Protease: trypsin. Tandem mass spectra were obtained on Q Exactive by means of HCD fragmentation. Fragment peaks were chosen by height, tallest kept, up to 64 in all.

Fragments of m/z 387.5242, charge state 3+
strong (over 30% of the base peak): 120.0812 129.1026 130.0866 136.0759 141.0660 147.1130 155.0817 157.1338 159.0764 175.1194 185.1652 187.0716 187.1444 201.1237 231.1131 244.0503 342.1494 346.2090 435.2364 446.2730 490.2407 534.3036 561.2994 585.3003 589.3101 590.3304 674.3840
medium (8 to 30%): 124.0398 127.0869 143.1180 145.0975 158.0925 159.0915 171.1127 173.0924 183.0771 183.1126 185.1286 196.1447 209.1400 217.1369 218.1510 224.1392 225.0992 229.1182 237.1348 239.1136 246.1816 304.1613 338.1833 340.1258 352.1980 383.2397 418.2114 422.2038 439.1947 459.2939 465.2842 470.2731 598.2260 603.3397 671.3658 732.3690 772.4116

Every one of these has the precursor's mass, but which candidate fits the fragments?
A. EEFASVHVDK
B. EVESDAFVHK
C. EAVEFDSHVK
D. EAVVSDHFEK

C fits best. Tally of matched b and y ions: 1 for A, 3 for B, 6 for C and 1 for D.

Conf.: secure, 99%
Ions assigned: 120.08 -> Imm-F, 147.11 -> y1, 129.10 -> y1-H2O, 130.09 -> y1-NH3, 585.30 -> y5, 470.27 -> y4, 246.18 -> y2, 173.09 -> a2, 422.20 -> y7-H2O(2+), 732.37 -> y6, 383.24 -> y3, 183.08 -> b2-H2O